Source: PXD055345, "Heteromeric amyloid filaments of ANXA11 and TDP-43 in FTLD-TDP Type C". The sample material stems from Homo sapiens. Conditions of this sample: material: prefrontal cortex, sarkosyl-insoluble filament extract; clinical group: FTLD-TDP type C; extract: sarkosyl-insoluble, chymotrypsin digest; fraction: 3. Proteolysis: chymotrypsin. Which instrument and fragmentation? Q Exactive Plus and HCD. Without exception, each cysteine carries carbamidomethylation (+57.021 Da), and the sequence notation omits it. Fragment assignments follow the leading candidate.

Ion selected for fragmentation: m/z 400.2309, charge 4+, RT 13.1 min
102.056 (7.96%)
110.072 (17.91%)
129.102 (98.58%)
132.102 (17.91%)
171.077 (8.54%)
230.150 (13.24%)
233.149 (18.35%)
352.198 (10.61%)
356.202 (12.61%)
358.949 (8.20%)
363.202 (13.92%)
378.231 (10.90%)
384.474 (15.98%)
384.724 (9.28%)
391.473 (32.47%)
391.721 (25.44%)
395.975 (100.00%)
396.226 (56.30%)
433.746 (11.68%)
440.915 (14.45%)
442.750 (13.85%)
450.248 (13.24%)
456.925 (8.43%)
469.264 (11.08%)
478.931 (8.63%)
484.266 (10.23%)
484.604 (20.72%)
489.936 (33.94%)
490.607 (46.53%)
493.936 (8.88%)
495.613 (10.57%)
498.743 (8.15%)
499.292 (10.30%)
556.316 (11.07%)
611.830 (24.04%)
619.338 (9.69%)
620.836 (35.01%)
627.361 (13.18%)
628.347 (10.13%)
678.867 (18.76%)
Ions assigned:
- Imm-E, 102.056
- Imm-H, 110.072
- y1, 132.102
- b2, 230.150
- y2, 233.149
- y3-18, 352.198
- y6(2+), 378.231
- parent-17(4+), 395.975
- parent-17(4+) isotope, 396.226
- y7-18(2+), 433.746
- y7(2+), 442.750
- y11(3+), 456.925
- y12(3+), 490.607
- y8(2+), 499.292
- y9(2+), 556.316
- y10-18(2+), 611.830
- y10(2+), 620.836
- y5, 627.361
What it could be: {"KTKENLEKTRHTL": "99%"}
Modifications: none | Precursor mass error: -0.2 ppm | Intensity explained: 51% | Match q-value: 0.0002 | Protein: Caveolae-associated protein 1 (CAVIN1, Q6NZI2) | Residues: 258-270 | Species: Homo sapiens | Neutral mass: 1596.894 Da | Stretches of unproven order: T9-H11